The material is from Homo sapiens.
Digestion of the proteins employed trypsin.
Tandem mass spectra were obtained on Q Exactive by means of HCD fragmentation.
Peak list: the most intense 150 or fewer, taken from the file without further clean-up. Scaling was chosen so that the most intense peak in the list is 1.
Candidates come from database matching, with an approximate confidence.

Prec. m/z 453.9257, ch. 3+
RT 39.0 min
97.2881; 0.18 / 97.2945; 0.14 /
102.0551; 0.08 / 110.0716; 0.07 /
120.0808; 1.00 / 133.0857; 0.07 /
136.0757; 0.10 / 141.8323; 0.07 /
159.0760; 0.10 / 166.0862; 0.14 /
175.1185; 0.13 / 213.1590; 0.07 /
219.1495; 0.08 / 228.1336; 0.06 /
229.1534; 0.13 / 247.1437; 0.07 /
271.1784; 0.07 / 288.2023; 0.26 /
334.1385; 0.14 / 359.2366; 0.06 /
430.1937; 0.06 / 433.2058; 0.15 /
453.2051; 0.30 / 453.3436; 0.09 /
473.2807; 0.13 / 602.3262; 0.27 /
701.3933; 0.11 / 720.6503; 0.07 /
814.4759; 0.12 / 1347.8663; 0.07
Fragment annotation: 102.06 -> imm E | 120.08 -> imm F | 159.08 -> a_2 | 175.12 -> y_1 | 213.16 -> int. VI | 219.15 -> int. FV-28 | 247.14 -> int. FV | 271.18 -> y_2-17 | 288.20 -> y_2 | 334.14 -> b_3 | 359.24 -> y_3 | 433.21 -> b_4 | 473.28 -> y_4 | 602.33 -> y_5 | 701.39 -> y_6 | 814.48 -> y_7
Peptide: DAFVILVENALR (0.99)
PTMs: none
Chemical formula: C62H102N16O18
Monoisotopic mass: 1358.7558 Da
Precursor mass error: -0.4 ppm
Backbone bonds with an ion: 9 of 11
From protein: Choline transporter-like protein 1 (SLC44A1, Q8WWI5)
Location: 517-528
Order taken from the database: D1-F3